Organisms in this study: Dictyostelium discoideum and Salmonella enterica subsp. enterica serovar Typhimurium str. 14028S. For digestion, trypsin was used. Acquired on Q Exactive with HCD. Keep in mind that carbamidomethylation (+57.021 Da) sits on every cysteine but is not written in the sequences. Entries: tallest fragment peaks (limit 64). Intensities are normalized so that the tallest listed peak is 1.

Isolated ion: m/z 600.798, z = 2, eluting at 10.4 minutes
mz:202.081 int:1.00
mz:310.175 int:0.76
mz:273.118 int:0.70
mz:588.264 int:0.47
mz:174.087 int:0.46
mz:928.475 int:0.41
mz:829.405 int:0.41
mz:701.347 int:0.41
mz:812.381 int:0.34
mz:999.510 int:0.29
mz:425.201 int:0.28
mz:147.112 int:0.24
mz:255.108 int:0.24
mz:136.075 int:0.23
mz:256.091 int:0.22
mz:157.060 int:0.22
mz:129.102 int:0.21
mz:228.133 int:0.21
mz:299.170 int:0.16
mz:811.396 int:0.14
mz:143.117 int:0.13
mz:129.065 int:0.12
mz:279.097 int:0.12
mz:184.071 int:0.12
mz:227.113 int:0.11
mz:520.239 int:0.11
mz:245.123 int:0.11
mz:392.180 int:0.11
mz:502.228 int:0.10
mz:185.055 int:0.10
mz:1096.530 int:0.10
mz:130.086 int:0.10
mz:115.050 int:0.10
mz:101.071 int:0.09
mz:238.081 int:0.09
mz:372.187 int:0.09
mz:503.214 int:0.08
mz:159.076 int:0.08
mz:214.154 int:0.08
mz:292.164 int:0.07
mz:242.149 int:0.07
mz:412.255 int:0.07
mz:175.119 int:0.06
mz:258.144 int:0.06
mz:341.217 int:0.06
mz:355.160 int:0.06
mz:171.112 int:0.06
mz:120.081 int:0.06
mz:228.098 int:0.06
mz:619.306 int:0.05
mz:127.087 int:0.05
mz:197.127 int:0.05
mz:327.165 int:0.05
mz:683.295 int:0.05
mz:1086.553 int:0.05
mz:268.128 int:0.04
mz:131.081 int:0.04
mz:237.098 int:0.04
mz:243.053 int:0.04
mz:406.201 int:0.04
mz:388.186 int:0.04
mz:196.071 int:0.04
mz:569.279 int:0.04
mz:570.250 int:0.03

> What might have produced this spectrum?
NSAVQIYDYK
Estimated confidence: 0.99

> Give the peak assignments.
101.07 imm(Q); 129.10 y1-H2O; 130.09 y1-NH3; 131.08 int(SA-CO); 136.08 imm(Y); 143.12 int(AV-CO); 147.11 y1; 159.08 int(SA); 171.11 int(AV); 174.09 a2; 184.07 b2-H2O; 185.06 b2-NH3; 202.08 b2; 214.15 int(QI-CO); 228.13 int(VQ); 242.15 int(QI); 245.12 a3; 255.11 b3-H2O; 256.09 b3-NH3; 258.14 int(SAV); 273.12 b3; 279.10 int(YD); 292.16 y2-H2O; 299.17 int(AVQ); 310.18 y2; 341.22 int(VQI); 355.16 b4-NH3; 372.19 b4; 392.18 int(IYD); 406.20 y6-H2O^2; 412.26 int(AVQI); 425.20 y3; 520.24 int(QIYD); 570.25 y4-H2O; 588.26 y4; 701.35 y5; 811.40 y6-H2O; 812.38 y6-NH3; 829.41 y6; 928.48 y7; 999.51 y8

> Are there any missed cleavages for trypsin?
Missed cleavages: none.